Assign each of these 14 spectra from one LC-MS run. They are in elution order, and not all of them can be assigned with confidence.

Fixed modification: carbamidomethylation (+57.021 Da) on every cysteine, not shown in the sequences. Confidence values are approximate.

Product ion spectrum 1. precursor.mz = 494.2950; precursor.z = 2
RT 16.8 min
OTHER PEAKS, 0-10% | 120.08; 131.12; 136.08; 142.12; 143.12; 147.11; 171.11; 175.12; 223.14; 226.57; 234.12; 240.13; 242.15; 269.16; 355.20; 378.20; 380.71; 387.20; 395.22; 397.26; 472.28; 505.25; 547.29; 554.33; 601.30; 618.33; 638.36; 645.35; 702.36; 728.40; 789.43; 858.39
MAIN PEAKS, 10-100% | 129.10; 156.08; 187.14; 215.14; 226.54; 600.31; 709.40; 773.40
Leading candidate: TIKELQQK
ID confidence: 90%
Alternatives: none close
Precursor mass error: -0.6 ppm
Share of listed intensity explained: 49%
Cleavages seen: 4 of 7
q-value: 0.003
Fragment assignments:
* 129.10 = y1-H2O
* 147.11 = y1
* 187.14 = a2
* 215.14 = b2
* 242.15 = int LQ
* 472.28 = b4
* 645.35 = y5

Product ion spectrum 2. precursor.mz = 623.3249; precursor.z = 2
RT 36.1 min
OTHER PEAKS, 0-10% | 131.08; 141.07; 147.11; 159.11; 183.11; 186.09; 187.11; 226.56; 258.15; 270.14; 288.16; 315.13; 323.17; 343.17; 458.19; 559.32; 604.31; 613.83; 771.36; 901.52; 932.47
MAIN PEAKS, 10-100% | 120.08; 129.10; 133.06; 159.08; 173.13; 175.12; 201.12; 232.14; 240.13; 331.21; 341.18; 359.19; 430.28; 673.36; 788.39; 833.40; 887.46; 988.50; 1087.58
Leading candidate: ASVTVDNEVVGR
ID confidence: 99%
Alternatives: none close
Precursor mass error: -0.7 ppm
Share of listed intensity explained: 81%
Cleavages seen: 10 of 11
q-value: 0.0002
Fragment assignments:
* 131.08 = a2
* 141.07 = b2-H2O
* 159.08 = b2
* 159.11 = int SV-CO
* 173.13 = int VT-CO
* 175.12 = y1
* 183.11 = int VT-H2O
* 187.11 = int SV
* 201.12 = int VT
* 232.14 = y2
* 240.13 = b3-H2O
* 258.15 = b3
* 270.14 = int SVT-H2O
* 288.16 = int SVT
* 331.21 = y3
* 341.18 = b4-H2O
* 359.19 = b4
* 430.28 = y4
* 458.19 = int VDNE
* 559.32 = y5
* 673.36 = y6
* 771.36 = y7-NH3
* 788.39 = y7
* 887.46 = y8
* 988.50 = y9
* 1087.58 = y10

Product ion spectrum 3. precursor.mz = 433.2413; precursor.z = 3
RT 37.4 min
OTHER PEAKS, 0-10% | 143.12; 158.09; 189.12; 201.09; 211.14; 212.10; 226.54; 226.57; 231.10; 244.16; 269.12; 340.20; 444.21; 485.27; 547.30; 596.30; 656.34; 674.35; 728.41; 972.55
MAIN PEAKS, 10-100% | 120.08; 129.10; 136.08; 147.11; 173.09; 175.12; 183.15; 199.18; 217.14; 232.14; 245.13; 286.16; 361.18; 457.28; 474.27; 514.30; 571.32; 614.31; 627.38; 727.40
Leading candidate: GLKGEEIPLEGR
ID confidence: 99%
Alternatives: none close
Precursor mass error: -1.3 ppm
Share of listed intensity explained: 50%
Cleavages seen: 7 of 11
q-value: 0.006
Fragment assignments:
* 143.12 = a2
* 158.09 = y1-NH3
* 175.12 = y1
* 183.15 = int IP-CO
* 211.14 = int IP
* 232.14 = y2
* 286.16 = y5²⁺
* 361.18 = y3
* 444.21 = int KGEE
* 457.28 = a5
* 474.27 = y4
* 485.27 = b5
* 571.32 = y5
* 596.30 = b6-H2O
* 614.31 = b6
* 727.40 = b7

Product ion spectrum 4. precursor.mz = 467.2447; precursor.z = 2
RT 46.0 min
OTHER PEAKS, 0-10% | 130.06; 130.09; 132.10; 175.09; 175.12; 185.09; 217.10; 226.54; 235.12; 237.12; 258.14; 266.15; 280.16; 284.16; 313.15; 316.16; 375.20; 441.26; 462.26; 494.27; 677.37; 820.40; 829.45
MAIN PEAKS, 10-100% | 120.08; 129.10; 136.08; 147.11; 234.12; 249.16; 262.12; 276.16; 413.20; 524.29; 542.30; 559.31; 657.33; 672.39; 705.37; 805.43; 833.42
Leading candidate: LYYYVGR
ID confidence: 98%
Alternatives: none close
Precursor mass error: -0.8 ppm
Share of listed intensity explained: 23%
Cleavages seen: 4 of 6
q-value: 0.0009
Fragment assignments:
* 136.08 = immonium Y
* 175.12 = y1
* 249.16 = a2
* 494.27 = y4
* 657.33 = y5
* 820.40 = y6

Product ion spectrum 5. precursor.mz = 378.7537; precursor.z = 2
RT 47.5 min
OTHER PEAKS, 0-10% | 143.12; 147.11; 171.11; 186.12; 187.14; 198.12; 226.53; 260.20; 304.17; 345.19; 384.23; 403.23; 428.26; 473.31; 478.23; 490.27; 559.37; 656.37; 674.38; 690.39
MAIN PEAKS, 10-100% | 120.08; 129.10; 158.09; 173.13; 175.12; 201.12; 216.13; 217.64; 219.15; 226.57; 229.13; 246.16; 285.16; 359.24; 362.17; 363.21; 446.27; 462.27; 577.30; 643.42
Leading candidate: LGINVIK
ID confidence: 90%
Alternatives: none close
Precursor mass error: +3.1 ppm
Share of listed intensity explained: 14%
Cleavages seen: 5 of 6
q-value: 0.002
Fragment assignments:
* 129.10 = y1-H2O
* 143.12 = a2
* 147.11 = y1
* 171.11 = b2
* 260.20 = y2
* 473.31 = y4
* 643.42 = y6
Probably mixed in: SKFVDLSIAR/3 at m/z 379.22, with y1 175.12, b2 216.13, y2 246.16, y3 359.24, y4 446.27, b4 462.27, b5 577.30, y6 674.38, b6 690.39

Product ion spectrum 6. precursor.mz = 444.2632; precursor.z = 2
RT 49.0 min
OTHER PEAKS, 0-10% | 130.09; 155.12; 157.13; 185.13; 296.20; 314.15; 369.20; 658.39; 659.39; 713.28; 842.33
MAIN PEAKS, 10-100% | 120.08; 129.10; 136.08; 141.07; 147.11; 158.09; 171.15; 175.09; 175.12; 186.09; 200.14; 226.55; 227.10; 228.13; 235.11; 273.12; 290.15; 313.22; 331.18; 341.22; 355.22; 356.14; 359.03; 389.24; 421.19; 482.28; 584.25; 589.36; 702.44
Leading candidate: NALSIIEK
ID confidence: 90%
Alternatives: none close
Precursor mass error: -0.6 ppm
Share of listed intensity explained: 23%
Cleavages seen: 4 of 7
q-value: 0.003
Fragment assignments:
* 129.10 = y1-H2O
* 130.09 = y1-NH3
* 147.11 = y1
* 158.09 = a2
* 186.09 = b2
* 389.24 = y3
* 589.36 = y5
* 702.44 = y6

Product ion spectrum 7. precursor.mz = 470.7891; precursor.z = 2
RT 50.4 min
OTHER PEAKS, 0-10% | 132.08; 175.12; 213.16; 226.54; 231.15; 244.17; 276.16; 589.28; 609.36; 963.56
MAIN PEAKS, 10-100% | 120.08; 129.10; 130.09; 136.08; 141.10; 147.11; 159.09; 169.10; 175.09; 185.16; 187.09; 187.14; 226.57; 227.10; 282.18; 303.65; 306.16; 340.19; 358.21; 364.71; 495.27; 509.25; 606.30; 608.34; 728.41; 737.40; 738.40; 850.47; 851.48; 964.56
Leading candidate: LVPEIIEK
ID confidence: 90%
Alternatives: none close
Precursor mass error: -0.5 ppm
Share of listed intensity explained: 25%
Cleavages seen: 3 of 7
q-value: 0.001
Fragment assignments:
* 129.10 = y1-H2O
* 130.09 = y1-NH3
* 147.11 = y1
* 185.16 = a2
* 213.16 = b2
* 276.16 = y2
* 364.71 = y6²⁺
* 728.41 = y6
Probably mixed in: KFPAILEIHGGPK/3 at m/z 469.61, with y2 244.17, y4 358.21, y5 495.27, y7 737.40, y8 850.47, y9 963.56

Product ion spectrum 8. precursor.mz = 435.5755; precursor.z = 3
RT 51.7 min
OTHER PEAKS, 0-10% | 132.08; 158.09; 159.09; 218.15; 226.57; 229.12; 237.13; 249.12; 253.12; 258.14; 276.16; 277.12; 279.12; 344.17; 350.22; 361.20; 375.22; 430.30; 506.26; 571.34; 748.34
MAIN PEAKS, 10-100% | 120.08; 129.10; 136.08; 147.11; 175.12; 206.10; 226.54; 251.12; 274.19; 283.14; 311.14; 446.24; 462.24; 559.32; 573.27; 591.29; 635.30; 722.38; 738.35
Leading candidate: LTKDLVEMVEK
ID confidence: 90%
Alternatives: none close
Precursor mass error: -0.8 ppm
Share of listed intensity explained: 8%
Cleavages seen: 6 of 10
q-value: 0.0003
Fragment assignments:
* 129.10 = y1-H2O
* 147.11 = y1
* 258.14 = y2-H2O
* 276.16 = y2
* 375.22 = y3
* 506.26 = y4
* 571.34 = b5
* 635.30 = y5

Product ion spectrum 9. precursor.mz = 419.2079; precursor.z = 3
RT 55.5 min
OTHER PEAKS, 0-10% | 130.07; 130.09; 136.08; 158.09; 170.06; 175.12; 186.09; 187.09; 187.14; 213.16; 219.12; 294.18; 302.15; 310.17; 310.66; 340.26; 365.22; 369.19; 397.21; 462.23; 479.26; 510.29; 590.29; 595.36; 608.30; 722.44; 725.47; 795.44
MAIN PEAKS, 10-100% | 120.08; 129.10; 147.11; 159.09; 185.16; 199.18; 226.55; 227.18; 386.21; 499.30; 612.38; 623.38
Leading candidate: KEGFWENAFK
ID confidence: 90%
Alternatives: none close
Precursor mass error: -1.2 ppm
Share of listed intensity explained: 17%
Cleavages seen: 6 of 9
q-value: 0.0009
Fragment assignments:
* 120.08 = immonium F
* 129.10 = y1-H2O
* 130.09 = y1-NH3
* 147.11 = y1
* 159.09 = immonium W
* 294.18 = y2
* 365.22 = y3
* 462.23 = b4
* 479.26 = y4
* 590.29 = y5-H2O
* 608.30 = y5
Probably mixed in: LVILSYK/2 at m/z 418.27, with b2 213.16, y2 310.17, y3 397.21, y4 510.29, y5 623.38, y6 722.44

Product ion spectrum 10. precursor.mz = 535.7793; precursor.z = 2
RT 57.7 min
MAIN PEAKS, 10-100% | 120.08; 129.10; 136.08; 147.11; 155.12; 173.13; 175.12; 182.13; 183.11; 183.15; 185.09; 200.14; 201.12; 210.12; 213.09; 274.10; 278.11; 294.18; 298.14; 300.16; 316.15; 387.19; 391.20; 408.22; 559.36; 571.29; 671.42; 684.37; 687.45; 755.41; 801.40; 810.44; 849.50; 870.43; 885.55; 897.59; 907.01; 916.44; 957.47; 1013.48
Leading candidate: LSDALYNFK
ID confidence: 99%
Alternatives: none close
Precursor mass error: -0.3 ppm
Share of listed intensity explained: 64%
Cleavages seen: 8 of 8
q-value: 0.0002
Fragment assignments:
* 120.08 = immonium F
* 129.10 = y1-H2O
* 136.08 = immonium Y
* 147.11 = y1
* 173.13 = a2
* 183.11 = b2-H2O
* 201.12 = b2
* 274.10 = int SDA
* 278.11 = int YN
* 294.18 = y2
* 298.14 = b3-H2O
* 300.16 = int DAL
* 316.15 = b3
* 387.19 = b4
* 391.20 = y3-NH3
* 408.22 = y3
* 571.29 = y4
* 684.37 = y5
* 755.41 = y6
* 870.43 = y7
* 957.47 = y8

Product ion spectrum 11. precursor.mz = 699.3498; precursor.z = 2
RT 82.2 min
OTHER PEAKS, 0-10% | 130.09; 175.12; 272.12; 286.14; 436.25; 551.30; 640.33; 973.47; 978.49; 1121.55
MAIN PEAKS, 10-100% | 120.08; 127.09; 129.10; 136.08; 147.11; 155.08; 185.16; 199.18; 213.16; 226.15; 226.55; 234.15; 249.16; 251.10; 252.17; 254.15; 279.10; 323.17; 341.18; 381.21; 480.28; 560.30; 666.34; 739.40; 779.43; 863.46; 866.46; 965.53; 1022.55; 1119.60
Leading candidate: DYPGVSIGEVFSK
ID confidence: 99%
Alternatives: none close
Precursor mass error: -1.7 ppm
Share of listed intensity explained: 78%
Cleavages seen: 10 of 12
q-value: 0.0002
Fragment assignments:
* 120.08 = immonium F
* 127.09 = int PG-CO
* 129.10 = y1-H2O
* 130.09 = y1-NH3
* 136.08 = immonium Y
* 147.11 = y1
* 155.08 = int PG
* 234.15 = y2
* 251.10 = a2
* 254.15 = int PGV
* 279.10 = b2
* 286.14 = int GEV
* 341.18 = int PGVS
* 381.21 = y3
* 480.28 = y4
* 551.30 = y11-H2O²⁺
* 560.30 = y11²⁺
* 666.34 = y6
* 779.43 = y7
* 866.46 = y8
* 965.53 = y9
* 1022.55 = y10
* 1119.60 = y11

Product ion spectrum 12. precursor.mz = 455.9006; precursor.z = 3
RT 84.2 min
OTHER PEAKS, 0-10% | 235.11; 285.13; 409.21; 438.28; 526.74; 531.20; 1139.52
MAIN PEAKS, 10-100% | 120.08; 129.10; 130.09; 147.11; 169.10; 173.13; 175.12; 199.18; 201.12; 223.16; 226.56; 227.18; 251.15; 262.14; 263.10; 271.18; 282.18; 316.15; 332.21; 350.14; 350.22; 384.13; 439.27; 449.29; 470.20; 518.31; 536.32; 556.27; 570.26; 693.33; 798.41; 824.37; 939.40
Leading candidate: ILSLDMHFFDK
ID confidence: 99%
Alternatives: none close
Precursor mass error: +0.1 ppm
Share of listed intensity explained: 33%
Cleavages seen: 9 of 10
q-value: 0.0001
Fragment assignments:
* 120.08 = immonium F
* 129.10 = y1-H2O
* 130.09 = y1-NH3
* 147.11 = y1
* 199.18 = a2
* 227.18 = b2
* 262.14 = y2
* 316.15 = int SLD
* 384.13 = int DMH
* 409.21 = y3
* 470.20 = y7²⁺
* 526.74 = y8²⁺
* 531.20 = int DMHF
* 556.27 = y4
* 570.26 = y9²⁺
* 693.33 = y5
* 824.37 = y6
* 939.40 = y7
* 1139.52 = y9

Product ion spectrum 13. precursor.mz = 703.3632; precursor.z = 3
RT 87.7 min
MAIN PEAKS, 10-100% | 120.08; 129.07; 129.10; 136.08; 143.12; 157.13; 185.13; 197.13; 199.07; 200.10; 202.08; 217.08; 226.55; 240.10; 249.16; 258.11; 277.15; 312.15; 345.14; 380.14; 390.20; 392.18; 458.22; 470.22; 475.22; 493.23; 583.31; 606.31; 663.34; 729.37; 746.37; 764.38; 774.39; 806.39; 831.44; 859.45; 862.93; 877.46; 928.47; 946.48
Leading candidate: ALAQLGIENDVEKYLEM[Oxidation]R
ID confidence: 60%
Alternatives: none close
Fragment assignments:
* 136.08 = immonium Y
* 157.13 = a2
* 185.13 = b2
* 764.38 = b14-NH3²⁺
* 774.39 = y13-CH4SO²⁺
* 806.39 = y13²⁺
* 862.93 = y14²⁺

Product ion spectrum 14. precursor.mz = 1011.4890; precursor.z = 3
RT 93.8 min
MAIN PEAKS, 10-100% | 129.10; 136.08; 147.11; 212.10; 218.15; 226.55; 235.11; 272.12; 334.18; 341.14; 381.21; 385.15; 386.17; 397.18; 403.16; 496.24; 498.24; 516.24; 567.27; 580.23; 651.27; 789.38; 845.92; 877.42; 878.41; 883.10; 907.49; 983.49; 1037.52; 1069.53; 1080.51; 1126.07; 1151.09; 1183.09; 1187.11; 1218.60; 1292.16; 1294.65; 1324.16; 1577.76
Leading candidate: VGDNPNANIGDVIWNAM[Oxidation]RGDINIADYAK
ID confidence: 99%
Alternatives: none close
Precursor mass error: -0.2 ppm
Share of listed intensity explained: 55%
Cleavages seen: 14 of 27
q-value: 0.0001
Fragment assignments:
* 129.10 = a2
* 136.08 = immonium Y
* 147.11 = y1
* 212.10 = int NP
* 218.15 = y2
* 235.11 = int YA
* 272.12 = b3
* 381.21 = y3
* 386.17 = b4
* 397.18 = int NPNA
* 496.24 = y4
* 567.27 = y5
* 580.23 = b6-NH3
* 651.27 = b7-NH3
* 877.42 = y15²⁺
* 907.49 = y8
* 983.49 = y17²⁺
* 1037.52 = y19-CH4SO²⁺
* 1069.53 = y19²⁺
* 1126.07 = y20²⁺
* 1151.09 = y21-CH4SO²⁺
* 1183.09 = y21²⁺
* 1218.60 = y22²⁺
* 1292.16 = y24-CH4SO²⁺
* 1324.16 = y24²⁺

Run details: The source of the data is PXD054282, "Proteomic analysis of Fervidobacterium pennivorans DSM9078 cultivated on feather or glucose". The sample is from Fervidobacterium pennivorans DSM 9078. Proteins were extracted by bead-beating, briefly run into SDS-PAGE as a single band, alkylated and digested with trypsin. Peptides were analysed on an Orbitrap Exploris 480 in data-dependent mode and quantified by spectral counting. The sample: strain: DSM 9078; genome: CP003260. Proteins were subjected to digestion with trypsin. The measurements were made on Orbitrap Exploris 480.